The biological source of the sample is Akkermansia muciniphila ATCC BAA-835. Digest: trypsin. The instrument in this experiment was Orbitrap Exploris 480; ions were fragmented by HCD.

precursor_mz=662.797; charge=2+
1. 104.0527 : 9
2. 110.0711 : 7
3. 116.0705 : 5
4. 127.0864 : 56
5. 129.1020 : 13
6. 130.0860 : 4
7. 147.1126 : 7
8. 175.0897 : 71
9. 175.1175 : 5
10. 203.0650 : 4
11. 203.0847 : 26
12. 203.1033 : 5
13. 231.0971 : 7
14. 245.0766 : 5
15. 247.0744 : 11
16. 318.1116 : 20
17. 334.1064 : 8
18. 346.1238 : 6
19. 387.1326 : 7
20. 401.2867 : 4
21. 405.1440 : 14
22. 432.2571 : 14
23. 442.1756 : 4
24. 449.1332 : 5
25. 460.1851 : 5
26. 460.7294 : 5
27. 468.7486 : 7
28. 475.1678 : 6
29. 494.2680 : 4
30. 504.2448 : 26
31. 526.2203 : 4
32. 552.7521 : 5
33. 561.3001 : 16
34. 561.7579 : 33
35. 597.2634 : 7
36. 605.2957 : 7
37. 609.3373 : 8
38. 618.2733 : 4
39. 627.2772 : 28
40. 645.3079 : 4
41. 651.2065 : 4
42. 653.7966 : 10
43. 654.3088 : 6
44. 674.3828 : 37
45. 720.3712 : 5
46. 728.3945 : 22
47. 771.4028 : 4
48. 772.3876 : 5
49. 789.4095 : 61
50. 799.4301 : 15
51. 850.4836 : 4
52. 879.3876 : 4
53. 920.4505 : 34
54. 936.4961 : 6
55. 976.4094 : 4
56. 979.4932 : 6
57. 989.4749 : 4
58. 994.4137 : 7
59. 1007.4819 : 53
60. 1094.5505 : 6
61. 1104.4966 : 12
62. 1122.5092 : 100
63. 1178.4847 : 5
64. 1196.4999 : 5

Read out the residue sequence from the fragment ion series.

The precursor at m/z 662.797 with charge 2+ has a neutral mass of 1323.579 Da.

y-ion series, C-terminus onward, starting at 19.018 (water plus a proton):
y1 147.1126: +128.0948 = K
y3 432.2571: +285.1445 = a gap (could be E + R, or V + W, in either order)
y4 561.3001: +129.0430 = E
y5 674.3828: +113.0827 = L/I
y6 789.4095: +115.0267 = D
y7 920.4505: +131.0410 = M
y8 1007.4819: +87.0314 = S
y9 1122.5092: +115.0273 = D
Step from the last y ion to MH+: 202.08 = a gap (could be A + M, or C + V, or D + S, or T + T, in either order)

Beginning at a proton (1.007), read the b ions from the N-terminus:
b2 203.0847: +202.0774 = a gap (could be A + M, or C + V, or D + S, or T + T, in either order)
b3 318.1116: +115.0269 = D
b4 405.1440: +87.0324 = S
b6 651.2065: +246.0625 = a gap (could be D + M, in either order)
b? 1178.4847: +527.2782 = an unresolved gap
Last b ion to whole peptide (MH+, less water): 128.09 = K

Combined: <gap 202.0774>DSMDLE<gap 285.1445>K. These steps give only the mass of each gap. I and L are not distinguished.

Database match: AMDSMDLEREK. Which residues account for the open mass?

202.0774: AM, 202.078 by calculation
285.1445: RE, 285.144 by calculation
The whole peptide comes to 1323.580 Da, against 1323.579 measured.

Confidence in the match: firm, 99%
Interpreted peaks: y(9) at 1122.5092, a(2) at 175.0897, y(6) at 789.4095, y(8) at 1007.4819, y(5) at 674.3828, y(7) at 920.4505, y(9)++ at 561.7579, y(10)++ at 627.2772, y(8)++ at 504.2448, b(2) at 203.0847, b(3) at 318.1116, y(4) at 561.3001, b(4) at 405.1440, y(3) at 432.2571, y(1)-H2O at 129.1020, y(9)-H2O at 1104.4966, internal-MD at 247.0744, parent-H2O++ at 653.7966, immonium M at 104.0527, internal-MDS at 334.1064, y(1) at 147.1126, b(4)-H2O at 387.1326, y(7)++ at 460.7294, internal-DSMD at 449.1332, y(9)-H2O++ at 552.7521, y(6)-NH3 at 772.3876, b(10) at 1178.4847, b(6) at 651.2065, y(8)-H2O at 989.4749, y(6)-H2O at 771.4028, internal-DS at 203.0650, y(10)-H2O++ at 618.2733, y(1)-NH3 at 130.0860
Likely also present: TGETHAPDDLIR, 2+, precursor 662.83. Ions: y(1) at 175.1175, y(3) at 401.2867, b(6) at 597.2634, y(6) at 728.3945, y(7) at 799.4301